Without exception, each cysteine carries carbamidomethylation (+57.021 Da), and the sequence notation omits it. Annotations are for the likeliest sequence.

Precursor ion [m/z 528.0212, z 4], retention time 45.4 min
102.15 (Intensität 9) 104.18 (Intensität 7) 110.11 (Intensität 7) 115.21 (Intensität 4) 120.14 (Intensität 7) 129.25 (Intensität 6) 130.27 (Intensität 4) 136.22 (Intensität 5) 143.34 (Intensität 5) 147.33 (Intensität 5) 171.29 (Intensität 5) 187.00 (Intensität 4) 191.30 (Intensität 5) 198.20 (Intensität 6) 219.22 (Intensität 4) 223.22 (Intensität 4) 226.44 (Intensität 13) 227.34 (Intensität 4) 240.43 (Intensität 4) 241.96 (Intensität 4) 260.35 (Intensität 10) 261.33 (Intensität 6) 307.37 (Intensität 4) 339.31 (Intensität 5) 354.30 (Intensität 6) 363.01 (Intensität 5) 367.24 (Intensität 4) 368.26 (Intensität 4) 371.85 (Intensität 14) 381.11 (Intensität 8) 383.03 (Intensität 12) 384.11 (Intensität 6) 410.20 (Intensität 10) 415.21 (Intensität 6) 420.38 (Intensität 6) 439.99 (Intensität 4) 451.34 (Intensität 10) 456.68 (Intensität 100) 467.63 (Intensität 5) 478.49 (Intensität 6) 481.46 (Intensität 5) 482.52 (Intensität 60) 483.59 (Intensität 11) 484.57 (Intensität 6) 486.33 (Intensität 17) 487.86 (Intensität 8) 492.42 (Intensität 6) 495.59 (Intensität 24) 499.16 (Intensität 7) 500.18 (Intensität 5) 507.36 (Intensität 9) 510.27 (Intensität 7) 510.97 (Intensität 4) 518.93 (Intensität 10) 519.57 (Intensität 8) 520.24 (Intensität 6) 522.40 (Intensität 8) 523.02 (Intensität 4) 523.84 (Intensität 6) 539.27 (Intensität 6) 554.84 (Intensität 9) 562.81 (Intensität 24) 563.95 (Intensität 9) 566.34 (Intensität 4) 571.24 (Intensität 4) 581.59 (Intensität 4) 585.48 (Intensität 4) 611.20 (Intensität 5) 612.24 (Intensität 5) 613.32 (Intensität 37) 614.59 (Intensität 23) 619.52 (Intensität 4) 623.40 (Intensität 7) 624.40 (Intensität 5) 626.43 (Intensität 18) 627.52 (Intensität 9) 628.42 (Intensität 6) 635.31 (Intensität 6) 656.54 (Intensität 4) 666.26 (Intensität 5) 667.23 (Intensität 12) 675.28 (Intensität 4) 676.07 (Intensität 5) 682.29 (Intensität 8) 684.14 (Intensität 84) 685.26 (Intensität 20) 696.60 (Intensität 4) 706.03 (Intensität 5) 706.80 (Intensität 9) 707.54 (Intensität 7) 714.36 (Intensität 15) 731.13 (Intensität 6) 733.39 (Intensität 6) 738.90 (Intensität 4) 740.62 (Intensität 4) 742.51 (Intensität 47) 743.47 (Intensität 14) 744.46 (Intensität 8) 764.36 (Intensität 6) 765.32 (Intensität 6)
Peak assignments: 102.15 (a1), 147.33 (y1), 260.35 (y2), 371.85 (y6^2 or b6^2), 456.68 (y11^3), 614.59 (y5), 684.14 (y11^2 or b11^2), 742.51 (y6 or b6)
Suggested sequence: EPEEEQQKQQLQEQPLK - 0.35 / other - 0.65

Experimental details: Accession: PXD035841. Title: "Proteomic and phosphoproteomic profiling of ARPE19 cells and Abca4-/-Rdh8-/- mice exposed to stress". Species in the dataset: Homo sapiens and Mus musculus. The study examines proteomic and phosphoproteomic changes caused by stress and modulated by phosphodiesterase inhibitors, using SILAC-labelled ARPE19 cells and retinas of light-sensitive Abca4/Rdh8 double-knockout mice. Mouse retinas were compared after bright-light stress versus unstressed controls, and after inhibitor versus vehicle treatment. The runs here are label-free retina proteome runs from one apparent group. Recorded for this sample: genotype: Abca4-/-Rdh8-/- double knockout; material: retina. Cleaved with trypsin. The mass spectrometer used was Orbitrap Fusion Lumos, with HCD as the fragmentation method. MS2 resolution: low (0.5 m/z tolerance).